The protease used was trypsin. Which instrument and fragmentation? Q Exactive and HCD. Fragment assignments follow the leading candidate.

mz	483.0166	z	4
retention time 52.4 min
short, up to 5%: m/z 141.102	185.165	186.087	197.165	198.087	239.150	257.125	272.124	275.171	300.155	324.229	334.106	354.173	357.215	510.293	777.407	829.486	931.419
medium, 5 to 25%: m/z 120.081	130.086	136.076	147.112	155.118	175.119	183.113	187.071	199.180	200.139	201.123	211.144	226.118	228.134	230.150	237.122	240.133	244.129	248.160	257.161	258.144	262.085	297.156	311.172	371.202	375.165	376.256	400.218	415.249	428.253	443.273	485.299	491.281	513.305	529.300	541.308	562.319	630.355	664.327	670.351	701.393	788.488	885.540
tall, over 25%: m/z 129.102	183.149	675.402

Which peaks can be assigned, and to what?
y1 at 147.112; y2 at 248.160; y3 at 376.256; y4 at 491.281; y5 at 562.319; y6 at 675.402; y7 at 788.488; y8 at 885.540; y8²⁺ at 443.273; y11²⁺ at 630.355; b2 at 257.161; b4 at 371.202; b6 at 541.308; b7 at 670.351; b15²⁺ at 777.407; y1-H2O at 129.102; y1-NH3 at 130.086; y2-H2O at 230.150; b2-H2O at 239.150; b2-NH3 at 240.133; b2-H2O²⁺ at 120.081; b3-NH3 at 297.156; b4-NH3 at 354.173; internal GGL at 228.134; internal LGE at 300.155; internal IPI at 324.229; internal GEM[Oxidation] at 334.106; internal LADK at 428.253; internal PILAD at 510.293

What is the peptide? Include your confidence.
KQGGLGEM[Oxidation]NIPILADKTK
Confidence: 99%

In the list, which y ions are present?
y1, y2, y3, y4, y5, y6, y7, y8 and y11.

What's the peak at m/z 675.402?
The m/z 675.402 peak is y6, meaning the last 6 residues (LADKTK), charge 1+.